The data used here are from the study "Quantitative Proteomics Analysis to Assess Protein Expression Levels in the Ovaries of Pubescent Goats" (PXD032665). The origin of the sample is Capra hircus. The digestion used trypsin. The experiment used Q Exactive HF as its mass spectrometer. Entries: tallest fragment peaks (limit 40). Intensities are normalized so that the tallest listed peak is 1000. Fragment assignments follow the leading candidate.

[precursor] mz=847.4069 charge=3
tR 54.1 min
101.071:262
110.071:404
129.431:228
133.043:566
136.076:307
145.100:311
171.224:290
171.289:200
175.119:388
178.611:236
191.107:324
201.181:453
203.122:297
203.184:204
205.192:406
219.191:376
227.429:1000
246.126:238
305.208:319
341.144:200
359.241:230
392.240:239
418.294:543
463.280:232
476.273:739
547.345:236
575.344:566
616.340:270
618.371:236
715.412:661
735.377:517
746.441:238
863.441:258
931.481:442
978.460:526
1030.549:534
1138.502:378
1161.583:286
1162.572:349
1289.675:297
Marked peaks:
imm Q 101.071
imm C(cam) 133.043
y1 175.119
y3 359.241
b2 476.273
a3 547.345
b3 575.344
y5 616.340
y6 715.412
b4 735.377
b5 863.441
y8 931.481
b6 978.460
y9 1030.549
b7 1138.502
y10 1161.583
y11 1289.675
Putative peptide: [iTRAQ8plex]-GNVC[Carbamidomethyl]QDC[Carbamidomethyl]IQMVTDVQEALR
Conf.: very high, 99%
Alternative assignments: none close
Formula: C96[13C]7H174N31[15N]O36S3
Calculated monoisotopic mass: 2539.2136 Da
Error: -5.8 ppm
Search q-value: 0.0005
Specificity: one end was not made by the enzyme